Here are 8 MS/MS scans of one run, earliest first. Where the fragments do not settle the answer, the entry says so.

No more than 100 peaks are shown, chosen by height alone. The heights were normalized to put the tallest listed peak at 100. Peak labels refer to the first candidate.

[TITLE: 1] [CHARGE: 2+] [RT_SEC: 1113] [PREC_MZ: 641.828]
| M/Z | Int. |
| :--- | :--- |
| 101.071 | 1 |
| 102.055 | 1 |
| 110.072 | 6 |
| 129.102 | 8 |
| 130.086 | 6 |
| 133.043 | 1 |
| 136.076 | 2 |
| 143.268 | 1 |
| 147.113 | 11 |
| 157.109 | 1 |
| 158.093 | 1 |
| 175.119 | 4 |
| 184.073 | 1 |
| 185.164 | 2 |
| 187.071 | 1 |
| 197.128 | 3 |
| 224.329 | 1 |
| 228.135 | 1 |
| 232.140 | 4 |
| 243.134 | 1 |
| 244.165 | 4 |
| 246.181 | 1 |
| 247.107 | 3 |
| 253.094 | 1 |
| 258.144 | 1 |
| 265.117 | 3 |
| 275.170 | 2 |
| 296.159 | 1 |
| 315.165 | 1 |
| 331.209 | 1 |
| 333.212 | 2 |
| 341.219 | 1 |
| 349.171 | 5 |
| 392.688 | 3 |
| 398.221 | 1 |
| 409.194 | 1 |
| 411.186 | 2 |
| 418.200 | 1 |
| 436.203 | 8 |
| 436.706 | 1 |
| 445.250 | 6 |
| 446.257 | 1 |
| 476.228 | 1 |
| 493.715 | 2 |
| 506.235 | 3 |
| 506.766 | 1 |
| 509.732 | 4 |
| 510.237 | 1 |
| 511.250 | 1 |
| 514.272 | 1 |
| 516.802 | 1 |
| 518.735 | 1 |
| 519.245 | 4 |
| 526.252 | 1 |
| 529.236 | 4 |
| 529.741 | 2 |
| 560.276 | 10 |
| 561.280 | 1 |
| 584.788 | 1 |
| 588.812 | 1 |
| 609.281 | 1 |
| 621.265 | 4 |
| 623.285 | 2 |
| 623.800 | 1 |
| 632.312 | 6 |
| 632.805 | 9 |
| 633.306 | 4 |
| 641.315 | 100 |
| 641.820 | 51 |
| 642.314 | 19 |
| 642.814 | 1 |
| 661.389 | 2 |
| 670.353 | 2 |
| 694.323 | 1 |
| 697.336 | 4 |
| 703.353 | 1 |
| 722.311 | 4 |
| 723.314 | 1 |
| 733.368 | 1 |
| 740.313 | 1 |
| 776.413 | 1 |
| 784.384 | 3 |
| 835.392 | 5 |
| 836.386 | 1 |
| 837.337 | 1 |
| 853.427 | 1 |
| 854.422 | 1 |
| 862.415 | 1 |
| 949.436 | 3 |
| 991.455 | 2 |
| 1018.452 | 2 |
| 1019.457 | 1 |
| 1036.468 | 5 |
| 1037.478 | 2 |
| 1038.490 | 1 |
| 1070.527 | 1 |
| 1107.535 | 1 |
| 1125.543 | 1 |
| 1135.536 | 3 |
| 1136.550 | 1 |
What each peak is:
  147.113 y1 +K
  246.181 y2 +V
  333.212 y3 +S
  661.389 y6 +TLN
  776.413 y7 +D
  1125.543 y10 +AYD
  506.235 b4
  621.265 b5 +D
  722.311 b6 +T
  835.392 b7 +L
  418.200 b7++
  949.436 b8 +N
  1036.468 b9 +S
  518.735 b9++
  1135.536 b10 +V
  129.102 y1-H2O
  130.086 y1-NH3
  519.245 y9-NH3++
  1107.535 y10-H2O
  409.194 b7-H2O++
  1018.452 b9-H2O
  509.732 b9-H2O++
  632.805 prec-NH3++
  315.165 int. LNS
  136.076 imm. Y
  510.237 b9-H2O++ isotope
  633.306 prec-NH3++ isotope
  723.314 b6 isotope
  1019.457 b9-H2O isotope
  1037.478 b9 isotope
  1038.490 b9 2nd isotope
  1136.550 b10 isotope
Peptide matches:
#1 RAYDDTLNSVK isolated at M+1 (confident, 99%)
Mods: none | Elemental formula: C54H88N16O20 | Theoretical neutral mass: 1280.6361 Da | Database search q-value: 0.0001 | Taxon: Psylliodes chrysocephalus

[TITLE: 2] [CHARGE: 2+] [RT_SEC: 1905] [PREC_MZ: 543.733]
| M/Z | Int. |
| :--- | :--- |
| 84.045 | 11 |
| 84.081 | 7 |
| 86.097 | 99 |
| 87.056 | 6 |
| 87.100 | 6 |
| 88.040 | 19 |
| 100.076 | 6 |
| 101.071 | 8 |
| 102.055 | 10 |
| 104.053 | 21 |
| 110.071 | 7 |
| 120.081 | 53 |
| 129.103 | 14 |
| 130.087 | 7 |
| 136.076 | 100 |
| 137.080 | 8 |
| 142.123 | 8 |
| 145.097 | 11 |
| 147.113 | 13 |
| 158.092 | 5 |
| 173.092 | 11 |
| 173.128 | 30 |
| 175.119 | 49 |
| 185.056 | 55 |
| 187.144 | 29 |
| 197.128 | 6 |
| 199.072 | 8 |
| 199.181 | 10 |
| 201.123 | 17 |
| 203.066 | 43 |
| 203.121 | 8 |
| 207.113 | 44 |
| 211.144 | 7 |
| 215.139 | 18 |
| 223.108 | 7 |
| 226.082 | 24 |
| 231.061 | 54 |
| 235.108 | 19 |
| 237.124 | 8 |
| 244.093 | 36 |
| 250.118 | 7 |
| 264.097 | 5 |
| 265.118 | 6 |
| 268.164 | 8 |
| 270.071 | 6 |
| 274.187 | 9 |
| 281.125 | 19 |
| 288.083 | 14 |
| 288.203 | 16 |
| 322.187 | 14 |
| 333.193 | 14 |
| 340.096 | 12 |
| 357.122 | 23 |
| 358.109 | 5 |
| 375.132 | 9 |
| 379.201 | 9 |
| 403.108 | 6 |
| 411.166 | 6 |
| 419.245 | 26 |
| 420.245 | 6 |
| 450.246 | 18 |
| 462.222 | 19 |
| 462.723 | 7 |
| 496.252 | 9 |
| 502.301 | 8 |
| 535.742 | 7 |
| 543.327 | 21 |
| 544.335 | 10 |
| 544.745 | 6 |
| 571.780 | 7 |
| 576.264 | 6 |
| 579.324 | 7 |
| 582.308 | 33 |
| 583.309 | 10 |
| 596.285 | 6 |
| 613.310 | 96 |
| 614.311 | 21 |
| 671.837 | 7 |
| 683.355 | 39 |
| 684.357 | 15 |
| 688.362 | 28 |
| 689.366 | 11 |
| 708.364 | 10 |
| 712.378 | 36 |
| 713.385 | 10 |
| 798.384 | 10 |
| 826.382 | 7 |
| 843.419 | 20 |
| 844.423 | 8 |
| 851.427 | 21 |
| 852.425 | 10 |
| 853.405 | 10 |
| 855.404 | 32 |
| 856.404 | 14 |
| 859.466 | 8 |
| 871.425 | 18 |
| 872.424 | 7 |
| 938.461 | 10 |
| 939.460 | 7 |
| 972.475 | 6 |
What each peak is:
  175.119 y1 +R
  288.203 y2 +L
  419.245 y3 +M
  582.308 y4 +Y
  683.355 y5 +T
  798.384 y6 +D
  855.404 y7 +G
  231.061 b2 +DD
  288.083 b3 +G
  403.108 b4 +D
  158.092 y1-NH3
  270.071 b3-H2O
  88.040 a1
  203.066 a2
  86.097 imm. L/I
  104.053 imm. M
  136.076 imm. Y
  87.100 imm. L/I isotope
  137.080 imm. Y isotope
  420.245 y3 isotope
  583.309 y4 isotope
  684.357 y5 isotope
  856.404 y7 isotope
Peptide matches:
#1 DDGDTYMLR isolated at M+1 (confident, 99%)
Mods: none | Elemental formula: C44H68N12O18S | Theoretical neutral mass: 1084.4495 Da | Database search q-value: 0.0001 | Taxon: Psylliodes chrysocephalus

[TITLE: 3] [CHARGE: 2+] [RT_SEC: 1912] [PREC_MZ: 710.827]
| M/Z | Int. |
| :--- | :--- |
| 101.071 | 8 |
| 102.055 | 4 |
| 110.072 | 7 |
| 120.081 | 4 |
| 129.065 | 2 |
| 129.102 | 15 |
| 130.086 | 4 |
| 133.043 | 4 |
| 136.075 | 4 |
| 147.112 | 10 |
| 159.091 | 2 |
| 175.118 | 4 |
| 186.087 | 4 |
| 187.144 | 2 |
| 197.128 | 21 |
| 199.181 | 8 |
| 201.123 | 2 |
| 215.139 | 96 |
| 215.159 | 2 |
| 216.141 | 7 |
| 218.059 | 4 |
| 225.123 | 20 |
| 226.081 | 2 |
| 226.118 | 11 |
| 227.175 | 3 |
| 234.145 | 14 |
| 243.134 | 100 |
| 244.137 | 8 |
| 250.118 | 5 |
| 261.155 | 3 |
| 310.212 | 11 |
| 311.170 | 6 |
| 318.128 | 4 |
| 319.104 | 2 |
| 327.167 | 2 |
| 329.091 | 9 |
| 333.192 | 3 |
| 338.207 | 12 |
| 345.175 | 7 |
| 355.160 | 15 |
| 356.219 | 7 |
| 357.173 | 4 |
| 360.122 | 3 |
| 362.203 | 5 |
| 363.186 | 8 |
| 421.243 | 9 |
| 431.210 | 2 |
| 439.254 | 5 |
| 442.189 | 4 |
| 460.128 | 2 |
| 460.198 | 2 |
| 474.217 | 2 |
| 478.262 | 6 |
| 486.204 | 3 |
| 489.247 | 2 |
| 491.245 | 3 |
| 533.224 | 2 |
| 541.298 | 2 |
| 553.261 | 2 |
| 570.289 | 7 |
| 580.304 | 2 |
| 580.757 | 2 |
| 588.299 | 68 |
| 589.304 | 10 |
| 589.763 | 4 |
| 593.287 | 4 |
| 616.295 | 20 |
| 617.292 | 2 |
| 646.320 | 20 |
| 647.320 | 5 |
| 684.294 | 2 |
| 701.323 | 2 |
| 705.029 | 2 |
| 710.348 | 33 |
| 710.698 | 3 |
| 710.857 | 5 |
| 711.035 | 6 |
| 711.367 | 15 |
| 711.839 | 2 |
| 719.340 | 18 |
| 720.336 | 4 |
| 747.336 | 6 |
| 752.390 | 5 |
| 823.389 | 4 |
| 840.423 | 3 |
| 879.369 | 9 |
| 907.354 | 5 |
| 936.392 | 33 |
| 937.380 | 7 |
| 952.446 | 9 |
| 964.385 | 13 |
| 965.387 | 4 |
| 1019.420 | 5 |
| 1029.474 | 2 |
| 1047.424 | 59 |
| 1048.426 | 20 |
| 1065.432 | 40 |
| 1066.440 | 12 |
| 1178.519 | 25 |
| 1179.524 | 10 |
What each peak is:
  147.112 y1 +K
  234.145 y2 +S
  363.186 y3 +E
  491.245 y4 +Q
  588.299 y5 +P
  719.340 y6 +M
  879.369 y7 +C(cam)
  936.392 y8 +G
  1065.432 y9 +T(fo)
  533.224 y9++
  1178.519 y10 +I
  589.763 y10++
  243.134 b2 +EL
  356.219 b3 +I
  129.102 y1-H2O
  130.086 y1-NH3
  345.175 y3-H2O
  474.217 y4-NH3
  570.289 y5-H2O
  701.323 y6-H2O
  1047.424 y9-H2O
  580.757 y10-H2O++
  225.123 b2-H2O
  338.207 b3-H2O
  102.055 a1
  215.139 a2
  199.181 int. LI-CO
  218.059 int. GC(cam)
  226.118 int. PQ
  227.175 int. LI
  355.160 int. PQE
  486.204 int. MPQE
  101.071 imm. Q
  133.043 imm. C(cam)
  216.141 a2 isotope
  244.137 b2 isotope
  589.304 y5 isotope
  1048.426 y9-H2O isotope
  1066.440 y9 isotope
  1179.524 y10 isotope
Peptide matches:
#1 ELIT(fo)GC(cam)MPQESK (possible, 60%)

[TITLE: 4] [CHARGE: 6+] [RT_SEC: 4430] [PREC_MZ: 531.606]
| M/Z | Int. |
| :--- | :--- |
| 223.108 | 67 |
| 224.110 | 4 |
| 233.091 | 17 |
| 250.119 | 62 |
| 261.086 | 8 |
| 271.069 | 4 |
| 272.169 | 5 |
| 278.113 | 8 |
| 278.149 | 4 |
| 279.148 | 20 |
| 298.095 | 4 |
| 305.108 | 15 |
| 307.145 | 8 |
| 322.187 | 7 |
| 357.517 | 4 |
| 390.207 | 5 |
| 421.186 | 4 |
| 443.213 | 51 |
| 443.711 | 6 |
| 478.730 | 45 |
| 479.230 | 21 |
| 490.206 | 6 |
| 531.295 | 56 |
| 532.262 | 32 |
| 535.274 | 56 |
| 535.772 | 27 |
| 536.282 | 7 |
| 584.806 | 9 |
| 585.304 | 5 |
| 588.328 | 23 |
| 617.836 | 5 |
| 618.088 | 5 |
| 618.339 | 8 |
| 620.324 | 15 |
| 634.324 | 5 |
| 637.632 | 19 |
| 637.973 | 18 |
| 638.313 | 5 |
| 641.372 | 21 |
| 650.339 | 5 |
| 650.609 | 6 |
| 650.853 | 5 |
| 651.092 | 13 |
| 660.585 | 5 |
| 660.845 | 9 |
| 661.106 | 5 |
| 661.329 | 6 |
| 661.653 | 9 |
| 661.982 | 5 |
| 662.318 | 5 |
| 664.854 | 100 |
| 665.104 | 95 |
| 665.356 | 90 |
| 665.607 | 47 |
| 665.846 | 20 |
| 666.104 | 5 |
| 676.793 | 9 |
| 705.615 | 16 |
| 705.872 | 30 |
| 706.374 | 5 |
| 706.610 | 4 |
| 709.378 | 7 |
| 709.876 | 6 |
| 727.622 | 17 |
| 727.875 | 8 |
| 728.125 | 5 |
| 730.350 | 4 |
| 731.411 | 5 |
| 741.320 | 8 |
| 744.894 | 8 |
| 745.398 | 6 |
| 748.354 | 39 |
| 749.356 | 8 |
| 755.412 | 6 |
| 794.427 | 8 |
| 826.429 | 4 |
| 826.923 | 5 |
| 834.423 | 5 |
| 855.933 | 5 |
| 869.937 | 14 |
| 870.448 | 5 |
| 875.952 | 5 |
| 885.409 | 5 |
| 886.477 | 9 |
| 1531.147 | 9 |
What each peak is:
  272.169 y2 +PR
  588.328 y5 +GMK
  748.354 y6 +C(cam)
  885.409 y7 +H
  443.213 y7++
  478.730 y8++ +A
  535.274 y9++ +L
  584.806 y10++ +V
  390.207 y10+++
  620.324 y11++ +A
  278.113 b2 +NY
  261.086 b2-NH3
  250.119 a2
  322.187 int. LAH
  443.711 y7++ isotope
  479.230 y8++ isotope
  535.772 y9++ isotope
  585.304 y10++ isotope
  749.356 y6 isotope
Peptide matches:
#1 NYSYGMLRMLVNRFAQAVLAHC(cam)GMKPR isolated at M+1 (probable, 85%)
Mods: carbamidomethylation on C22 | Elemental formula: C139H223N43O35S4 | Theoretical neutral mass: 3182.5875 Da | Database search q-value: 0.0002 | Taxon: Psylliodes chrysocephalus

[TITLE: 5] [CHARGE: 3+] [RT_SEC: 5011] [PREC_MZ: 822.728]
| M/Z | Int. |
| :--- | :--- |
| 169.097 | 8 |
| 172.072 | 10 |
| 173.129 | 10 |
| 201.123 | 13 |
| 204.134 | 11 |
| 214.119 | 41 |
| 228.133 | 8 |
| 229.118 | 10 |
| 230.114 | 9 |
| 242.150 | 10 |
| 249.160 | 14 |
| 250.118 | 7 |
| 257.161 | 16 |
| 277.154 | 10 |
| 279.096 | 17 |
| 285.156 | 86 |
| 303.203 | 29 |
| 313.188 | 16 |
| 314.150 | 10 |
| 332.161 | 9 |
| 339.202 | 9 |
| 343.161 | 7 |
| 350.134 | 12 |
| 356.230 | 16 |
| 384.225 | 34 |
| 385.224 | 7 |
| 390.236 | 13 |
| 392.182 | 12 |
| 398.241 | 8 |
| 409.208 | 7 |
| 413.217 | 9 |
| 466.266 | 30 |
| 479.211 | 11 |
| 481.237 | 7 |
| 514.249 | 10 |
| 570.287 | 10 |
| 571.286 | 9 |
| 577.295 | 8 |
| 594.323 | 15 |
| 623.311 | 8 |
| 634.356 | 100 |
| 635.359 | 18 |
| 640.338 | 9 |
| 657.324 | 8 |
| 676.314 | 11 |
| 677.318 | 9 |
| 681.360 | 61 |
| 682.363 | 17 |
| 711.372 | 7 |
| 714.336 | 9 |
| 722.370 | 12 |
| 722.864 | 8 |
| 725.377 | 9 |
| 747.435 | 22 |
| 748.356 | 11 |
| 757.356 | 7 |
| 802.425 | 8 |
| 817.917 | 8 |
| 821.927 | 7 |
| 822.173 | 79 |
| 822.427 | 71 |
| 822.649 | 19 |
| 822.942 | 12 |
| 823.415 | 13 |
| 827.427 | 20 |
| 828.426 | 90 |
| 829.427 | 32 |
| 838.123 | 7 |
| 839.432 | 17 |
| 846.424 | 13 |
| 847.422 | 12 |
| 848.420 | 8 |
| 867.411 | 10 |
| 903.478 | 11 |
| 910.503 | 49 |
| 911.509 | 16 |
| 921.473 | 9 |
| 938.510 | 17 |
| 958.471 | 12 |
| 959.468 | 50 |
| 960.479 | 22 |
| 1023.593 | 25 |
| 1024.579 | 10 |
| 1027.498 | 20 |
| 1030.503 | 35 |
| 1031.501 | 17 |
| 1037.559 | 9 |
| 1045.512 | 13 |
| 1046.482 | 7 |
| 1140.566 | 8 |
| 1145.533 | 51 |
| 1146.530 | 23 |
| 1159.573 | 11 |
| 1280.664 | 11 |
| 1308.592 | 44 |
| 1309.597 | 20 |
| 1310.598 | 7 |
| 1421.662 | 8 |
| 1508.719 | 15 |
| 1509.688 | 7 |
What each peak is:
  303.203 y3 +GVK
  466.266 y4 +Y
  594.323 y5 +Q
  681.360 y6 +S
  828.426 y7 +F
  959.468 y8 +M
  1030.503 y9 +A
  1145.533 y10 +D
  1308.592 y11 +Y
  1421.662 y12 +L
  1508.719 y13 +S
  214.119 b3 +AAA
  285.156 b4 +A
  384.225 b5 +V
  570.287 b7 +GQ(deam)
  657.324 b8 +S
  714.336 b9 +G
  827.427 b10 +L
  958.471 b11 +M
  1045.512 b12 +S
  577.295 y5-NH3
  1027.498 b12-H2O
  1140.566 b13-H2O
  257.161 a4
  356.230 a5
  173.129 int. SL-CO
  201.123 int. SL
  228.133 int. AVG
  242.150 int. AAV
  249.160 int. LY-CO
  277.154 int. LY
  279.096 int. YD
  313.188 int. AAAV
  332.161 int. LMS
  350.134 int. YDA
  392.182 int. LYD
  479.211 int. SLYD
  385.224 b5 isotope
  682.363 y6 isotope
  829.427 y7 isotope
  960.479 y8 isotope
  1031.501 y9 isotope
  1146.530 y10 isotope
  1309.597 y11 isotope
  1310.598 y11 2nd isotope
Peptide matches:
#1 AAAAVGQ(deam)SGLMSLYDAMFSQYGVK (probable, 95%)
Mods: deamidation on Q7 | Elemental formula: C109H168N26O35S2 | Theoretical neutral mass: 2465.1607 Da | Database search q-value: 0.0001 | Taxon: Psylliodes chrysocephalus

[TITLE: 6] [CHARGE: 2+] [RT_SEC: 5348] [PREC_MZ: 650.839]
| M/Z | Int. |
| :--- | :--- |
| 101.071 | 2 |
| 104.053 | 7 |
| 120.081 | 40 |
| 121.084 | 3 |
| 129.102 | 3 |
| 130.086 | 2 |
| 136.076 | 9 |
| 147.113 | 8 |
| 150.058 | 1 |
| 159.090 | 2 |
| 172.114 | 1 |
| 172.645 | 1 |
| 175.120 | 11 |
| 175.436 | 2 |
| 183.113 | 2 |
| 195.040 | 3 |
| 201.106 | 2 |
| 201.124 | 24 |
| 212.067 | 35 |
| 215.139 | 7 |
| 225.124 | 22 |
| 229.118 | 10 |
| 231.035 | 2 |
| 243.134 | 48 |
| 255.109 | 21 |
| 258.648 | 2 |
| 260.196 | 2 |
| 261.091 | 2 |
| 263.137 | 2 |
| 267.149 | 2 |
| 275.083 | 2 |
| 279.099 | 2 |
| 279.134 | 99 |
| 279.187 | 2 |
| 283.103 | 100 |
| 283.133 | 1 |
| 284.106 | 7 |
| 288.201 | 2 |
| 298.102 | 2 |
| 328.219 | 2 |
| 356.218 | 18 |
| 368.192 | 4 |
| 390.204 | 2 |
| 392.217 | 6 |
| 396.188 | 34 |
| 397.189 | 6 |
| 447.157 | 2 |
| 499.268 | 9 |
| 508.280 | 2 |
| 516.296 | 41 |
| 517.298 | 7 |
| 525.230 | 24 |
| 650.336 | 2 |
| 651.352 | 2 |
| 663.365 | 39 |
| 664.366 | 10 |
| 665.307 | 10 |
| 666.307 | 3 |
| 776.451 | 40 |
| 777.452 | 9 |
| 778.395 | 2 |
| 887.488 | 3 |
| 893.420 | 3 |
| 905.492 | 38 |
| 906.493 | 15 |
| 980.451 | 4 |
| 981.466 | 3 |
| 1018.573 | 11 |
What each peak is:
  175.120 y1 +R
  288.201 y2 +L
  516.296 y4 +PM
  663.365 y5 +F
  776.451 y6 +L
  905.492 y7 +E
  1018.573 y8 +L
  212.067 b2 +N(-nh3)N
  283.103 b3 +A
  396.188 b4 +L
  525.230 b5 +E
  499.268 y4-NH3
  887.488 y7-H2O
  195.040 b2-NH3
  255.109 a3
  368.192 a4
  215.139 int. LE-CO
  225.124 int. LE-H2O
  243.134 int. LE
  356.218 int. LEL
  390.204 int. ELF
  104.053 imm. M
  120.081 imm. F
  121.084 imm. F isotope
  284.106 b3 isotope
  397.189 b4 isotope
  517.298 y4 isotope
  664.366 y5 isotope
  777.452 y6 isotope
  906.493 y7 isotope
Peptide matches:
#1 N(-nh3)NALELFPMLR (unlikely, 35%)
#2 NN(-nh3)ALELFPMLR (unlikely, 35%)
The doubt is over which residue is modified.

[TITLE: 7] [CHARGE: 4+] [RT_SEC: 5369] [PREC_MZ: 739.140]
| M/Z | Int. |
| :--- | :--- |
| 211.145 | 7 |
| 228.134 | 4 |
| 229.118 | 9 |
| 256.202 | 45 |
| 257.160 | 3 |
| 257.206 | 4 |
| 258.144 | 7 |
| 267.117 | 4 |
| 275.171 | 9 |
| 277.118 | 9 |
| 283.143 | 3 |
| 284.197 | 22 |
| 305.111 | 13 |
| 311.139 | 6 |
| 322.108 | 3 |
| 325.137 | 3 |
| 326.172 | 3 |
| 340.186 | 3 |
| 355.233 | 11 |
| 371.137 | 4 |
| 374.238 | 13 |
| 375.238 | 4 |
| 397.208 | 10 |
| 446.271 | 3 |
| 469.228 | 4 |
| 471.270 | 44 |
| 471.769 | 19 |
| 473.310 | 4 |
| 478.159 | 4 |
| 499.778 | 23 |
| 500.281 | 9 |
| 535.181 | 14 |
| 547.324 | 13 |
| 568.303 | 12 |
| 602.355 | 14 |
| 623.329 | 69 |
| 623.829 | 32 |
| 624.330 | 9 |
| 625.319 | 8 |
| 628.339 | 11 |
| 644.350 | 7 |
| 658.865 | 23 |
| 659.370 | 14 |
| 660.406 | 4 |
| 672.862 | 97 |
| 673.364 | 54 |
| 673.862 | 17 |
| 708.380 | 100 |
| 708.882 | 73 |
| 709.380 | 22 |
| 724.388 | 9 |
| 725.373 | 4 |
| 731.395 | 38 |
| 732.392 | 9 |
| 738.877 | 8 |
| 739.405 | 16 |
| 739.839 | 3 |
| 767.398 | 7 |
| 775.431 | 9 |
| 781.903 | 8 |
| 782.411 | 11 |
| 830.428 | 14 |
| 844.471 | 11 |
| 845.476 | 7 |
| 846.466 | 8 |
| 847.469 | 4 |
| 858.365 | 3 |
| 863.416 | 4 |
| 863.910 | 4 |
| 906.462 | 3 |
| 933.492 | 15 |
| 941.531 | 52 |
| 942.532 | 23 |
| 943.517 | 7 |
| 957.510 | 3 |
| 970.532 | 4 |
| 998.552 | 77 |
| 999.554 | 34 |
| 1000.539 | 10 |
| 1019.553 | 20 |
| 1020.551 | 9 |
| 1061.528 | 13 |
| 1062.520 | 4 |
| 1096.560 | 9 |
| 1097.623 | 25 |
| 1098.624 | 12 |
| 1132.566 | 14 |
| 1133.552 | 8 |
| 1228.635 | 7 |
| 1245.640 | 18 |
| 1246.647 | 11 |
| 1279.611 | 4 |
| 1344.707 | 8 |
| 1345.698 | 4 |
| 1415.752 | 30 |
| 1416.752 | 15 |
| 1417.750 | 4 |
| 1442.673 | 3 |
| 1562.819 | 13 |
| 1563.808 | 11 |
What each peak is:
  275.171 y2 +QK
  374.238 y3 +V
  473.310 y4 +V
  602.355 y5 +E
  731.395 y6 +E
  844.471 y7 +I
  941.531 y8 +P
  471.270 y8++
  998.552 y9 +G
  499.778 y9++
  1097.623 y10 +V
  767.398 y20+++
  284.197 b2 +(cam)-IL
  355.233 b3 +A
  906.462 b8
  1019.553 b9 +L
  1245.640 b11 +PE
  623.329 b11++
  1344.707 b12 +V
  672.862 b12++
  1415.752 b13 +A
  708.380 b13++
  1562.819 b14 +F
  781.903 b14++
  257.160 y2-H2O
  258.144 y2-NH3
  256.202 a2
  211.145 int. LP
  228.134 int. VQ
  229.118 int. LD
  283.143 int. FY-CO
  311.139 int. FY
  326.172 int. PEV
  340.186 int. LPE
  397.208 int. PEVA
  469.228 int. PIEE
  257.206 a2 isotope
  375.238 y3 isotope
  471.769 y8++ isotope
  500.281 y9++ isotope
  623.829 b11++ isotope
  624.330 b11++ 2nd isotope
  673.364 b12++ isotope
  673.862 b12++ 2nd isotope
  708.882 b13++ isotope
  709.380 b13++ 2nd isotope
  732.392 y6 isotope
  782.411 b14++ isotope
  845.476 y7 isotope
  942.532 y8 isotope
  999.554 y9 isotope
  1020.551 b9 isotope
  1098.624 y10 isotope
  1246.647 b11 isotope
  1345.698 b12 isotope
  1416.752 b13 isotope
  1417.750 b13 2nd isotope
Peptide matches:
#1 (cam)-ILAGELDHLPEVAFYMVGPIEEVVQK (possible, 60%)

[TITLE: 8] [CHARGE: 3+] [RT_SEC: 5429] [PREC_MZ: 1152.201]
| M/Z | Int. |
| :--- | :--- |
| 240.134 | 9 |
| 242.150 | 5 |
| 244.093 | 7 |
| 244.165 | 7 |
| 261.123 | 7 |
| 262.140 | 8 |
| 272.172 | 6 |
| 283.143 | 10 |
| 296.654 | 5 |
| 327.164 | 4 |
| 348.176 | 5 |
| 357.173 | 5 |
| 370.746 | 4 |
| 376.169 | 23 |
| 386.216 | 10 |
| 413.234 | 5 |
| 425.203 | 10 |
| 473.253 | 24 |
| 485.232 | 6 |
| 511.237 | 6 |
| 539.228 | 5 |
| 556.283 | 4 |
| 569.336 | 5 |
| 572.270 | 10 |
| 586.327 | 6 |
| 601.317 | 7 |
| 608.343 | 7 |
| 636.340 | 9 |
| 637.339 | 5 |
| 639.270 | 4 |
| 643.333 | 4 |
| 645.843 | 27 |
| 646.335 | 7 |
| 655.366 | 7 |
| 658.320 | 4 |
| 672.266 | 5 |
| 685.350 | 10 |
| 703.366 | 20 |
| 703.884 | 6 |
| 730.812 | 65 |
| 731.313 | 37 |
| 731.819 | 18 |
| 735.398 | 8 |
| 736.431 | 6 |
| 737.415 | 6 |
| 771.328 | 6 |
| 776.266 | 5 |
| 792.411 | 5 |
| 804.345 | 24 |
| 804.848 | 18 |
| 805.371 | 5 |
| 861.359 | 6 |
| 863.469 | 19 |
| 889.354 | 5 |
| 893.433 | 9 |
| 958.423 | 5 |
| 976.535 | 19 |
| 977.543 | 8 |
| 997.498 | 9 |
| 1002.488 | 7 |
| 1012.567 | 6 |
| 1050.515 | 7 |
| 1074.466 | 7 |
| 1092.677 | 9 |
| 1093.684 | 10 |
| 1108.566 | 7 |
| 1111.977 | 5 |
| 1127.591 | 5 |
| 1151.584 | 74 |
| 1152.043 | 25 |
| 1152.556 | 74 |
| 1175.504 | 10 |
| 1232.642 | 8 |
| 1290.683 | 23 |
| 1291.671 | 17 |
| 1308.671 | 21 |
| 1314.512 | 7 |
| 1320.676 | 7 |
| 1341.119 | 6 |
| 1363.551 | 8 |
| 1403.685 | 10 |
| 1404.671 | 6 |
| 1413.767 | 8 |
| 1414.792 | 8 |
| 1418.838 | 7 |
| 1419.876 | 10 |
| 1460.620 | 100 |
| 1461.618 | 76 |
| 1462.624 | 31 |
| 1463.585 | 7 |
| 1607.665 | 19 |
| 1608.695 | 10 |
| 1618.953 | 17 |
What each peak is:
  262.140 y2 +DK
  425.203 y3 +Y
  572.270 y4 +F
  685.350 y5 +L
  1074.466 y8 +NC(cam)D
  1175.504 y9 +T
  1363.551 y11 +GM
  1460.620 y12 +P
  730.812 y12++
  1607.665 y13 +F
  804.345 y13++
  261.123 b2 +YP
  636.340 b5 +YLV
  735.398 b6 +V
  863.469 b8 +GA
  976.535 b9 +I
  1308.671 b13
  1290.683 b13-H2O
  608.343 a5
  242.150 int. GAI
  376.169 int. PMF
  539.228 int. PMFY
  637.339 b5 isotope
  731.313 y12++ isotope
  731.819 y12++ 2nd isotope
  804.848 y13++ isotope
  977.543 b9 isotope
  1461.618 y12 isotope
  1462.624 y12 2nd isotope
Peptide matches:
#1 YPYLVVGAISSSAPMFYFPGMTNC(cam)DLFYDK isolated at M+1 (confident, 99%)
Mods: carbamidomethylation on C24 | Elemental formula: C162H229N33O45S3 | Theoretical neutral mass: 3452.5807 Da | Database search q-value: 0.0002 | Taxon: Psylliodes chrysocephalus

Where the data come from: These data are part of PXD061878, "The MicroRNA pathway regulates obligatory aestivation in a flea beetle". The sample originates from Psylliodes chrysocephalus. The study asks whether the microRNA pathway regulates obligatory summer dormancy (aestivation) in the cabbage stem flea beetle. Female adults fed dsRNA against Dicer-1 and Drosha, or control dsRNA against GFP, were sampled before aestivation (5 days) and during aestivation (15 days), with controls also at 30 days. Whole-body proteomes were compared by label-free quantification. Conditions of this sample: material: whole body, adult females (pool of 4). The protease here was trypsin. Which instrument and fragmentation? Q Exactive and HCD.